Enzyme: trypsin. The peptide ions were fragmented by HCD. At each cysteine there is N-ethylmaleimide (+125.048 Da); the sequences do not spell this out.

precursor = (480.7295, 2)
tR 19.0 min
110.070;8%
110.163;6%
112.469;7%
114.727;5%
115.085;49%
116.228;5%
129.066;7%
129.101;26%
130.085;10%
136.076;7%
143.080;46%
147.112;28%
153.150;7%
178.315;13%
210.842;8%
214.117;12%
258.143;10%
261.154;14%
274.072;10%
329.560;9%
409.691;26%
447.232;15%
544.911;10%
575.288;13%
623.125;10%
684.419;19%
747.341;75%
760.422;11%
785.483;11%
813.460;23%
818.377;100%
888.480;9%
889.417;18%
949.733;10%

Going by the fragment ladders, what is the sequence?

Since the precursor at m/z 480.7295 has charge 2+, its neutral mass is 959.444 Da.

y series | from C-terminus | start H2O + H+ (19.018):
y1 147.112: +128.094 = K
y ion 261.154: +114.042 = perhaps N, or G + G
y ion 447.232: +186.078 = W
y ion 575.288: +128.056 = Q
y ion 747.341: +172.053 = a gap, perhaps D + G
y ion 818.377: +71.036 = A
y ion 889.417: +71.040 = A
Last y -> MH+ (whole peptide): 71.03 = A

b series from the N-terminal end, starting value H+ (1.007):
b2 143.080: +142.073 = perhaps A + A
b3 214.117: +71.037 = A

Sequence with mass gaps: AAA[gap 172.053]QW[gap 114.042]K.

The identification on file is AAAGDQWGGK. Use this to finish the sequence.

Gap 172.053 -> GD (172.048)
Gap 114.042 -> GG (114.043)
Total: 959.446 Da calculated, 959.444 Da from the precursor.

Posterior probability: 0.99
Peaks accounted for:
- 818.377: y8
- 747.341: y7
- 115.085: a2
- 143.080: b2
- 147.112: y1
- 409.691: y8++
- 129.101: y1-H2O
- 889.417: y9
- 447.232: y4
- 261.154: y3
- 575.288: y5
- 214.117: b3
- 130.085: y1-NH3
- 129.066: int AG